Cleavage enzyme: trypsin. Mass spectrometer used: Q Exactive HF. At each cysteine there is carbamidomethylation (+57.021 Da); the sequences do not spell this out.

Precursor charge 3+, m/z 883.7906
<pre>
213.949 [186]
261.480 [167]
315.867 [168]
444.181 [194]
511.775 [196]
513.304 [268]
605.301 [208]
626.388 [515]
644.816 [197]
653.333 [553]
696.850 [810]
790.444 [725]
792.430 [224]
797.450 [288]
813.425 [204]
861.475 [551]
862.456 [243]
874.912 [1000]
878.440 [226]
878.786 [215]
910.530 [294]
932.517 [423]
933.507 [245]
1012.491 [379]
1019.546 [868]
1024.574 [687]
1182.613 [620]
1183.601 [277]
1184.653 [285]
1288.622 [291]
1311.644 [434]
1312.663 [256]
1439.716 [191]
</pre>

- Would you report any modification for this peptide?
  No, none to report.

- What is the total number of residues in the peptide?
  Peptide length = 24 residues.

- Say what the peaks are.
  513.30 b5
626.39 b6
790.44 y7
797.45 b8
861.48 y8
910.53 b9
932.52 y9
1012.49 y18++
1019.55 y10
1024.57 b10
1182.61 y11
1311.64 y12
1439.72 y13

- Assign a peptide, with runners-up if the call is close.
  KGDIVIGNLNWQEYSAASESALRK (confident)

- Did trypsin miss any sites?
  Yes; the enzyme missed 2, after K1 and R23.

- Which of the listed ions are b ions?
  b5, b6, b8, b9 and b10.

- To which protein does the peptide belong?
  Oxidoreductase (BATR1942_01325, A0ABM5LU34), residues 89 to 112.